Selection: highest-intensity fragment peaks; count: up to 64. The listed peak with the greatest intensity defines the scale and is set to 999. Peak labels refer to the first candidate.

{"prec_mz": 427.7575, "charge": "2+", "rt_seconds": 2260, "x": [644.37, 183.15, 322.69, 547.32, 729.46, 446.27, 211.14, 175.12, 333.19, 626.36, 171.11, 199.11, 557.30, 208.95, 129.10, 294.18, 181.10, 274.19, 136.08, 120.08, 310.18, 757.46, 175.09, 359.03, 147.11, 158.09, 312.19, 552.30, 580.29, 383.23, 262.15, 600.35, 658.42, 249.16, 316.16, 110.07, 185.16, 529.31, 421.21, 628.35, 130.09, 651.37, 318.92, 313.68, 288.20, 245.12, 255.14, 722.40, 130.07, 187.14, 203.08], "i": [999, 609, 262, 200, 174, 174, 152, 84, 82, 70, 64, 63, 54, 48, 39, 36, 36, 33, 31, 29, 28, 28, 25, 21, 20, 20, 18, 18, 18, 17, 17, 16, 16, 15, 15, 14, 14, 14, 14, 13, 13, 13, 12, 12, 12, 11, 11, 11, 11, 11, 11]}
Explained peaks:
y1 +R 175.12
y2 +S 262.15
y3 +A 333.19
y4 +I 446.27
y5 +T 547.32
y6 +P 644.37
y6 2+ 322.69
y7 +L 757.46
b2 +PL 211.14
y1-NH3 158.09
y2-NH3 245.12
y3-NH3 316.16
y5-H2O 529.31
y6-H2O 626.36
y6-H2O 2+ 313.68
a2 183.15
internal PT-CO 171.11
internal PT-H2O 181.10
internal PT 199.11
internal LPT-H2O 294.18
internal LPT 312.19
internal PTIA 383.23
Call: PLPTIASR [firm, 99%]
Modified residues: none; Molecular formula: C38H67N11O11; Theoretical neutral mass: 853.5022 Da; Protein match: Large ribosomal subunit protein mL37 (MRPL37, Q9BZE1); Location: 235-242; Order taken from the database: none

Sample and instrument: Taxonomy: Homo sapiens. Fragmentation was done with HCD.